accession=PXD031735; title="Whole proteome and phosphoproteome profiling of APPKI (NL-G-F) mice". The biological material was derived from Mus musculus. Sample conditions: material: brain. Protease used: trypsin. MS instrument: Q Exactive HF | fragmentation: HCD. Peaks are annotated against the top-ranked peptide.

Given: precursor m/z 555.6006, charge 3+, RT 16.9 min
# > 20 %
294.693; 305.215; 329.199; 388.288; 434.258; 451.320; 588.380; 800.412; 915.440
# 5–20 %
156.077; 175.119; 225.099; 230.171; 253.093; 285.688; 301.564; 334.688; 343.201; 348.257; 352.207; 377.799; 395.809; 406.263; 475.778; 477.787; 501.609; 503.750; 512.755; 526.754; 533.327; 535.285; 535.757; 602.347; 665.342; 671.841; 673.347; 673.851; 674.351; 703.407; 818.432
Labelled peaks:
451.320  y1 +K(tmtpro)
588.380  y2 +H
294.693  y2^2+
703.407  y3 +D
352.207  y3^2+
818.432  y4 +D
434.258  b1 +(tmtpro)-E
533.327  b2 +V
343.201  y3-H2O^2+
602.347  b3-H3PO4
406.263  a1
225.099  internal-DH-CO
253.093  internal-DH
305.215  intact tag
Peptide call: (tmtpro)-EVS(ph)M(ox)DDHK(tmtpro)
P(correct): 0.99
Lower-ranked matches: none close
PTMs: a TMTpro tag on the N-terminus, phosphorylation on S3, oxidation on M4 and a TMTpro tag on K8; Chemical formula: C54[13C]14H112N13[15N]4O26PS; Theoretical neutral mass: 1663.7774 Da; Bonds covered: 6 of 7; Species: Mus musculus; Order not shown by the fragments: S3-M4